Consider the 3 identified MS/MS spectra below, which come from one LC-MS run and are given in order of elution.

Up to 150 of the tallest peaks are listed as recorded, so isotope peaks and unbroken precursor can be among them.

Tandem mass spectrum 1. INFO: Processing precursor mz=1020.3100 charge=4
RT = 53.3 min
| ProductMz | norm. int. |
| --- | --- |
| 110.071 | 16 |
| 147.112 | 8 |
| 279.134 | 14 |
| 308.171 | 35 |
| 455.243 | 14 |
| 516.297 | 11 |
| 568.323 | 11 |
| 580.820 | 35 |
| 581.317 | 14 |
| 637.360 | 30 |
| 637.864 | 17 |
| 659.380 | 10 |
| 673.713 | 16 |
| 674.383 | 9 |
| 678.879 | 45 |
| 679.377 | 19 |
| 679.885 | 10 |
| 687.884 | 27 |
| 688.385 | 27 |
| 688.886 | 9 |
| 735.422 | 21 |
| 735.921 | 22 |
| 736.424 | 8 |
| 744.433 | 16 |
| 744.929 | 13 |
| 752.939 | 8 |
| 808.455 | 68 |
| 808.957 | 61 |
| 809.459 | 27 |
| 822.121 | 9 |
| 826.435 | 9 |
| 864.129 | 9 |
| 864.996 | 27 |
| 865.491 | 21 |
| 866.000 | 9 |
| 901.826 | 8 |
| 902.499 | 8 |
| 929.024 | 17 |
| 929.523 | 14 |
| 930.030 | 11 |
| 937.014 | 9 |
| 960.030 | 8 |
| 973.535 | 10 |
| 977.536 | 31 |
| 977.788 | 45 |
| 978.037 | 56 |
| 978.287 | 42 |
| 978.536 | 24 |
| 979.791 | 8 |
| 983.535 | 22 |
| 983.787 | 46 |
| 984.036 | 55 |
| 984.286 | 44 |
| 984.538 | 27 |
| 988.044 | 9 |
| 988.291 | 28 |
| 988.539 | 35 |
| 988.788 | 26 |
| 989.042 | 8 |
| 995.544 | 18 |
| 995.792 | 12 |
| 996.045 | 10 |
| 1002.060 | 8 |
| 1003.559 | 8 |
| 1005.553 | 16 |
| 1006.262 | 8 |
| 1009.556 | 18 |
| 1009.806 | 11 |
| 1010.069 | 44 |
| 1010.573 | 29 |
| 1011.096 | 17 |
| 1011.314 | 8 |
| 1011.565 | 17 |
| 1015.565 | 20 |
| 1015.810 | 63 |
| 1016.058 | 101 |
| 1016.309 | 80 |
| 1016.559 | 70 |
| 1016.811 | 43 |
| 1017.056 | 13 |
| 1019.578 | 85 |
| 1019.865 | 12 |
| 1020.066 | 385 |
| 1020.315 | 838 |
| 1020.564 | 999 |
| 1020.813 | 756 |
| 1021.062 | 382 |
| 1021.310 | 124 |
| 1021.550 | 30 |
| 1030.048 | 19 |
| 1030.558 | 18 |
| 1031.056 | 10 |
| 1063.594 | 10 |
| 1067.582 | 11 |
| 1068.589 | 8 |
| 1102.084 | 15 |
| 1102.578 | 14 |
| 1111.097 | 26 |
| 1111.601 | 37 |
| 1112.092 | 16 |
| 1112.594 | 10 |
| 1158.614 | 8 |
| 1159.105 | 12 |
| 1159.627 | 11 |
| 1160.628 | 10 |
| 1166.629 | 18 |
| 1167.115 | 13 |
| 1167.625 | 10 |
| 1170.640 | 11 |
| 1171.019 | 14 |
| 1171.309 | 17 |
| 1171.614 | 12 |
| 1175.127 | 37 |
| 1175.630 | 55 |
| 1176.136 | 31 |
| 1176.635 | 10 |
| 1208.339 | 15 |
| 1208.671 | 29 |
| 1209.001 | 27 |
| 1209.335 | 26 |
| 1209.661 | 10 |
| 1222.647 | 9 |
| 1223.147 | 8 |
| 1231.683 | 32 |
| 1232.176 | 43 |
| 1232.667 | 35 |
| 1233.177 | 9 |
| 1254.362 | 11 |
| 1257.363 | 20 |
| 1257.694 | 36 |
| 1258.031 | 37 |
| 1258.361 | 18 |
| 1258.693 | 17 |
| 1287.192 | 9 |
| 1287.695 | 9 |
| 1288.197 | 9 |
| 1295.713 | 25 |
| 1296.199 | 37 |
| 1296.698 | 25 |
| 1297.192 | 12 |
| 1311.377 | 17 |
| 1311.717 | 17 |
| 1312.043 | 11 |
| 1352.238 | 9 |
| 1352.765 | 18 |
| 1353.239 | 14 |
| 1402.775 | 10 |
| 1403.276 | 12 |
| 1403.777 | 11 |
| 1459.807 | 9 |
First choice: VAHFIHRGIELTLQIQSDTGVRATLKEFKERLAGDK at M+1 (prob. 90%)
Matched intensity: 76%
Bonds covered: 18 of 35
Order not shown by the fragments: V1-A2, H6-I9, T19-V21, R22-E27, F28-E30, R31-D35
Fragment ions: 1020.564 = p^4 iso2, 1020.315 = p^4 iso1, 1020.813 = p^4 iso3, 1020.066 = p^4, 1016.058 = p-17^4 iso1, 1016.309 = p-17^4 iso2, 1016.559 = p-17^4 iso3, 808.455 = b14^2, 1015.810 = p-17^4, 808.957 = b14^2 iso1, 978.037 = y34^4 iso2, 1175.630 = y21^2 iso1, 977.788 = y34^4 iso1, 678.879 = b12-18^2, 1010.069 = y18^2, 1232.176 = y22^2 iso1, 978.287 = y34^4 iso3, 1258.031 = y33^3 iso2, 1111.601 = y20^2 iso1, 1175.127 = y21^2, 1257.694 = y33^3 iso1, 580.820 = b10^2, 308.171 = b3, 1232.667 = y22^2 iso2, 1231.683 = y22^2, 977.536 = y34^4, 1176.136 = y21^2 iso2, 637.360 = b11^2, 1208.671 = y32^3 iso1, 1010.573 = y18^2 iso1, 1209.001 = y32^3 iso2, 864.996 = b15^2, 688.385 = b12^2 iso1, 809.459 = b14^2 iso2, 687.884 = b12^2, 1111.097 = y20^2, 1209.335 = y32^3 iso3, 1295.713 = y23^2, 735.921 = b13-17^2, 865.491 = b15^2 iso1, 735.422 = b13-18^2, 1257.363 = y33^3, 1015.565 = p-18^4, 1030.048 = b18^2, 679.377 = b12-18^2 iso1, 1258.361 = y33^3 iso3, 1030.558 = b18^2 iso1, 1166.629 = y21-17^2, 637.864 = b11^2 iso1, 929.024 = b16^2, 1005.553 = b27^3, 110.071 = Imm-H, 744.433 = b13^2, 673.713 = y18^3, 1102.084 = y20-18^2, 1208.339 = y32^3, 455.243 = b4, 1102.578 = y20-18^2 iso1, 581.317 = b10^2 iso1, 929.523 = b16^2 iso1, 744.929 = b13^2 iso1, 1403.276 = y25^2 iso1, 1067.582 = y19^2, 1170.640 = y31^3, 1403.777 = y25^2 iso2, 930.030 = b16^2 iso2, 516.297 = b9^2, 568.323 = b5, 1176.635 = y21^2 iso3, 1031.056 = b18^2 iso2, 1063.594 = y9, 659.380 = y6, 679.885 = b12-18^2 iso2, 1402.775 = y25^2, 1288.197 = y23-17^2 iso2, 1287.695 = y23-17^2 iso1, 866.000 = b15^2 iso2, 1233.177 = y22^2 iso3, 1352.238 = y24^2, 1287.192 = y23-17^2, 688.886 = b12^2 iso2, 864.129 = y23^3, 1222.647 = y22-18^2, 736.424 = b13-17^2 iso1, 1158.614 = b21^2, 901.826 = y24^3, 1223.147 = y22-18^2 iso1, 147.112 = y1

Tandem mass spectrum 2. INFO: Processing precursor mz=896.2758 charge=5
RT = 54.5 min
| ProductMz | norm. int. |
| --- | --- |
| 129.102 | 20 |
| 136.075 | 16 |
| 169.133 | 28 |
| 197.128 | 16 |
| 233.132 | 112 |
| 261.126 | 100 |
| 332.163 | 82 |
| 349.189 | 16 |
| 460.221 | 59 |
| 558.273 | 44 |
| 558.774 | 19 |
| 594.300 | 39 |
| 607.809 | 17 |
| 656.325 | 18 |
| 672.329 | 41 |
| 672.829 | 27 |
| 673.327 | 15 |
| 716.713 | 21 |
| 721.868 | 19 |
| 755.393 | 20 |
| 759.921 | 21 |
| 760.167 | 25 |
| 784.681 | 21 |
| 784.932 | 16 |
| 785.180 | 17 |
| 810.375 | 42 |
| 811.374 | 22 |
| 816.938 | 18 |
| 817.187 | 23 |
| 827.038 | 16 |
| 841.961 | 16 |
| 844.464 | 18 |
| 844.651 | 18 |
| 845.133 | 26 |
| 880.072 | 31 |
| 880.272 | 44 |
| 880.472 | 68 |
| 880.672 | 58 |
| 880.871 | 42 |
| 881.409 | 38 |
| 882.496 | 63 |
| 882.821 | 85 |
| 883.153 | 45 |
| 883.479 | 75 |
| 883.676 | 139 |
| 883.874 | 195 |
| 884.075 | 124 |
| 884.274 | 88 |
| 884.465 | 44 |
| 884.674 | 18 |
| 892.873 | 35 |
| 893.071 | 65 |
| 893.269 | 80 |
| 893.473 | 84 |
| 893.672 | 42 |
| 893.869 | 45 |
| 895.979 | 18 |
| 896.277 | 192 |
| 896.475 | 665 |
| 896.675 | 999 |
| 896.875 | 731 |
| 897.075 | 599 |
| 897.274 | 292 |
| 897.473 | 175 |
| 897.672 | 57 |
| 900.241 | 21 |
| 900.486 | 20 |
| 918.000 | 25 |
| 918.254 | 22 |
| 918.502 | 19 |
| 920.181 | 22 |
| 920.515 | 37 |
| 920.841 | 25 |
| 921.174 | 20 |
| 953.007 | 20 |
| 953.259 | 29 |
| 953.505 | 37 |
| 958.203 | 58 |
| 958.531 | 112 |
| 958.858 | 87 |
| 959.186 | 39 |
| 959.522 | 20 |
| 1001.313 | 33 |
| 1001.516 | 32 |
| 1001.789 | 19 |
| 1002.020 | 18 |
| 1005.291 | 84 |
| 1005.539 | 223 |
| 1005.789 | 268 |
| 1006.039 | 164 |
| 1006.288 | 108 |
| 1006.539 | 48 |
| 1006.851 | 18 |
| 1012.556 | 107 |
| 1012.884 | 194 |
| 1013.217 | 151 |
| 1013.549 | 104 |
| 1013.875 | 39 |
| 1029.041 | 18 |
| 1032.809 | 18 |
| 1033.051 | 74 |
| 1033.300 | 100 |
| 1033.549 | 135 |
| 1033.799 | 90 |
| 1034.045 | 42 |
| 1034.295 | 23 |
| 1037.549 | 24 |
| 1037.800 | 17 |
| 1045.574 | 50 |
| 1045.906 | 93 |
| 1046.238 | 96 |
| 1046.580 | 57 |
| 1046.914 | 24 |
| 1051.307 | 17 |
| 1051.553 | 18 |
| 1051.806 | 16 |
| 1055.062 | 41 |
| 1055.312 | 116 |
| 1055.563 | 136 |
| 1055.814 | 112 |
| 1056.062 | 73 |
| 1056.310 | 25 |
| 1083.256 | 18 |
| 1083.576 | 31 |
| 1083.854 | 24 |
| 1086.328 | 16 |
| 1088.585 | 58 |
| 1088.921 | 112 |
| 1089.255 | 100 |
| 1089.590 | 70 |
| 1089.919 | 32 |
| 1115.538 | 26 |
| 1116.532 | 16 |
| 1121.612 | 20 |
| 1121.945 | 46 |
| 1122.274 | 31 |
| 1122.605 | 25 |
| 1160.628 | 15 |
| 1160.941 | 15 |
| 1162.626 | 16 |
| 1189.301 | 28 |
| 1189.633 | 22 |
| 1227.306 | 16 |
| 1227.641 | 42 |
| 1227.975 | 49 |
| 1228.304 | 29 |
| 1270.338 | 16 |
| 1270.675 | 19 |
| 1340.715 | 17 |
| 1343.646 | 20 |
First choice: M[Oxidation]LAQPLKDSDVEVYNIIKKESNRQRVGLELIASENFASR (prob. 90%)
Mass error: -0.2 ppm
Matched intensity: 56%
Bonds covered: 15 of 38
Order not shown by the fragments: M1-L2, P5-K7, D8-D10, I17-K18, K19-I31, S33-E34, N35-R39
Fragment ions: 896.675 = p^5 iso2, 896.875 = p^5 iso3, 896.475 = p^5 iso1, 883.874 = p-64^5 iso2, 1012.884 = y26^3 iso1, 896.277 = p^5, 1013.217 = y26^3 iso2, 883.676 = p-64^5 iso1, 884.075 = p-64^5 iso3, 233.132 = a2, 1088.921 = y28^3 iso1, 958.531 = y25^3 iso1, 1012.556 = y26^3, 1013.549 = y26^3 iso3, 1089.255 = y28^3 iso2, 261.126 = b2, 1046.238 = y27^3 iso2, 1045.906 = y27^3 iso1, 958.858 = y25^3 iso2, 893.473 = p-17^5 iso3, 332.163 = b3, 893.269 = p-17^5 iso2, 883.479 = p-64^5, 1089.590 = y28^3 iso3, 893.071 = p-17^5 iso1, 882.496 = y23^3, 460.221 = b4, 1088.585 = y28^3, 958.203 = y25^3, 1046.580 = y27^3 iso3, 1045.574 = y27^3, 1227.975 = y32^3 iso2, 1121.945 = y29^3 iso1, 558.273 = b10^2, 810.375 = y7, 1227.641 = y32^3 iso1, 672.329 = b12^2, 594.300 = y5, 959.186 = y25^3 iso3, 881.409 = y8, 920.515 = y24^3 iso1, 892.873 = p-17^5, 1122.274 = y29^3 iso2, 1228.304 = y32^3 iso3, 672.829 = b12^2 iso1, 1115.538 = b10, 1122.605 = y29^3 iso3, 1037.549 = b18^2, 920.181 = y24^3, 811.374 = y7 iso1, 1343.646 = b12, 1121.612 = y29^3, 558.774 = b10^2 iso1, 721.868 = b13^2, 1029.041 = b18-17^2, 656.325 = internal PLKDSD, 607.809 = b11^2, 1116.532 = b10 iso1, 1227.306 = y32^3, 136.075 = Imm-Y, 197.128 = b2-64, 673.327 = b12^2 iso2

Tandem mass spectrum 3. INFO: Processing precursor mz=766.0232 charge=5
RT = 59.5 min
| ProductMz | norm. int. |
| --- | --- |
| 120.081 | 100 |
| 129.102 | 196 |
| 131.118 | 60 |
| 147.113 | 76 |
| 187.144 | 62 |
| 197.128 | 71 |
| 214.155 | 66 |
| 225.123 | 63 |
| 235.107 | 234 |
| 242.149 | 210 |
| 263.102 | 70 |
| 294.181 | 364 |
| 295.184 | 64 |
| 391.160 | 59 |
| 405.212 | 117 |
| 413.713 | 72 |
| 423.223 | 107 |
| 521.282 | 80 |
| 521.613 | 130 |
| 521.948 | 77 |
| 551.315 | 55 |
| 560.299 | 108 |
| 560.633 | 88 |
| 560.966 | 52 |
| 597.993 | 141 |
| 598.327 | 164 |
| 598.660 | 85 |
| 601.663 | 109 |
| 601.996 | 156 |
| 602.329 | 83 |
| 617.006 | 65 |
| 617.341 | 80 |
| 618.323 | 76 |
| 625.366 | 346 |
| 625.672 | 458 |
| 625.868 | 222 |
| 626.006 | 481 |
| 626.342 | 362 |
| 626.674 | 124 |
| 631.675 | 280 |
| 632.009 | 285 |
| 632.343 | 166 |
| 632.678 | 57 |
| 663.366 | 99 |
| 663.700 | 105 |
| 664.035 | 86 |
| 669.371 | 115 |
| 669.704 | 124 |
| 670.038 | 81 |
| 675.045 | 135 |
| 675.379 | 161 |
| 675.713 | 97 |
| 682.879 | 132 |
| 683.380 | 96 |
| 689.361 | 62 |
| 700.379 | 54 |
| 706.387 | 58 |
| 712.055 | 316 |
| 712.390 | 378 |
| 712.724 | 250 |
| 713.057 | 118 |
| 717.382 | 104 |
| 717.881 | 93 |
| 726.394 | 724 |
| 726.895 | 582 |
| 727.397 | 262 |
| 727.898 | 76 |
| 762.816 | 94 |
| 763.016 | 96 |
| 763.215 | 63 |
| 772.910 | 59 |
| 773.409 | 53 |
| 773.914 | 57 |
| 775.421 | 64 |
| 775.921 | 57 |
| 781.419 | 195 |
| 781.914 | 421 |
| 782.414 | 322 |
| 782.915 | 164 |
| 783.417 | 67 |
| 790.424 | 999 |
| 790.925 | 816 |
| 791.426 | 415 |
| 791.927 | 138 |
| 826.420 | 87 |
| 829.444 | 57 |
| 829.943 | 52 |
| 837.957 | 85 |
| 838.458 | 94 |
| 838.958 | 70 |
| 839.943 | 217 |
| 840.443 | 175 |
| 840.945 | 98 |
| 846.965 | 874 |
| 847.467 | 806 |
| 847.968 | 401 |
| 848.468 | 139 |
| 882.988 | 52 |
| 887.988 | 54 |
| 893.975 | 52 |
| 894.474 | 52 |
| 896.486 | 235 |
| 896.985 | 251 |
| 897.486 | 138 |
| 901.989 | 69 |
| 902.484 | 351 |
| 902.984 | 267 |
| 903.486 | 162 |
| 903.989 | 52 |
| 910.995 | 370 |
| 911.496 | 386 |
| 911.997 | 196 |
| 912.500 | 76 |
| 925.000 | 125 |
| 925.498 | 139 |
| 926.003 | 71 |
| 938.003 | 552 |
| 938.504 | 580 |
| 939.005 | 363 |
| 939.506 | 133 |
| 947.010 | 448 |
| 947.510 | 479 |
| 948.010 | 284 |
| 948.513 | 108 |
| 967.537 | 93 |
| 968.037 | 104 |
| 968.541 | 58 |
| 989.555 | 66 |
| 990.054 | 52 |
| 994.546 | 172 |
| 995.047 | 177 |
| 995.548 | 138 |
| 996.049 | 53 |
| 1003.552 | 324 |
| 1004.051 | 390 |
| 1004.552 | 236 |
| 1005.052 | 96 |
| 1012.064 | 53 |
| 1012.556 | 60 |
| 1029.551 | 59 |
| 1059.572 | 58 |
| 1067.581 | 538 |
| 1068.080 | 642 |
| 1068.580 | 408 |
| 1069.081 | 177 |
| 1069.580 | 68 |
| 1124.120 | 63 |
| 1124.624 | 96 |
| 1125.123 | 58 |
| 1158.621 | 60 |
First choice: DFQKVAHFIHRGIELTLQIQSDTGVRATLKEFK (prob. 99%)
Mass error: +2.8 ppm
Matched intensity: 82%
Bonds covered: 19 of 32
Order not shown by the fragments: D1-F2, K4-V5, F8-I13, T23-L29
Fragment ions: 790.424 = y14^2, 846.965 = y15^2, 790.925 = y14^2 iso1, 847.467 = y15^2 iso1, 726.394 = y13^2, 1068.080 = b18^2 iso1, 726.895 = y13^2 iso1, 938.504 = b16-18^2 iso1, 938.003 = b16-18^2, 1067.581 = b18^2, 947.510 = b16^2 iso1, 947.010 = b16^2, 781.914 = y14-17^2, 791.426 = y14^2 iso2, 1068.580 = b18^2 iso2, 847.968 = y15^2 iso2, 1004.051 = b17^2 iso1, 911.496 = y16^2 iso1, 712.390 = b18^3 iso1, 910.995 = y16^2, 294.181 = y2, 939.005 = b16-18^2 iso2, 902.484 = y16-17^2, 625.366 = y11^2, 1003.552 = b17^2, 782.414 = y14-17^2 iso1, 712.055 = b18^3, 632.009 = b16^3 iso1, 948.010 = b16^2 iso2, 631.675 = b16^3, 902.984 = y16-17^2 iso1, 727.397 = y13^2 iso2, 896.985 = b15^2 iso1, 712.724 = b18^3 iso2, 1004.552 = b17^2 iso2, 896.486 = b15^2, 235.107 = a2, 625.868 = y11^2 iso1, 839.943 = b14^2, 242.149 = internal LQ, 129.102 = y1-18, 911.997 = y16^2 iso2, 781.419 = y14-18^2, 995.047 = b17-18^2 iso1, 1069.081 = b18^2 iso3, 840.443 = b14^2 iso1, 994.546 = b17-18^2, 632.343 = b16^3 iso2, 598.327 = b15^3 iso1, 782.915 = y14-17^2 iso2, 903.486 = y16-17^2 iso2, 597.993 = b15^3, 848.468 = y15^2 iso3, 995.548 = b17-18^2 iso2, 791.927 = y14^2 iso3, 897.486 = b15^2 iso2, 939.506 = b16-18^2 iso3, 682.879 = y12^2, 669.704 = b17^3 iso1, 713.057 = b18^3 iso3, 405.212 = y3-18, 669.371 = b17^3, 948.513 = b16^2 iso3, 560.299 = b14^3, 423.223 = y3, 968.037 = y17^2 iso1, 120.081 = Imm-F, 840.945 = b14^2 iso2, 683.380 = y12^2 iso1, 1005.052 = b17^2 iso3, 1124.624 = b19^2 iso1, 838.458 = y15-18^2 iso1, 967.537 = y17^2, 560.633 = b14^3 iso1, 826.420 = b7, 598.660 = b15^3 iso2, 837.957 = y15-18^2, 670.038 = b17^3 iso2, 912.500 = y16^2 iso3, 147.113 = y1, 727.898 = y13^2 iso3, 618.323 = b5, 413.713 = b7^2, 263.102 = b2, 838.958 = y15-18^2 iso2, 901.989 = y16-18^2, 783.417 = y14-17^2 iso3, 214.155 = internal LQ-28, 775.421 = b13^2, 295.184 = y2 iso1, 1124.120 = b19^2, 689.361 = b6, 391.160 = b3, 968.541 = y17^2 iso2, 1125.123 = b19^2 iso2, 775.921 = b13^2 iso1, 632.678 = b16^3 iso3, 551.315 = y4, 996.049 = b17-18^2 iso3, 903.989 = y16-17^2 iso3, 560.966 = b14^3 iso2

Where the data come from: The sample originates from Homo sapiens. Cleavage enzyme: trypsin. Method used for fragmentation: HCD.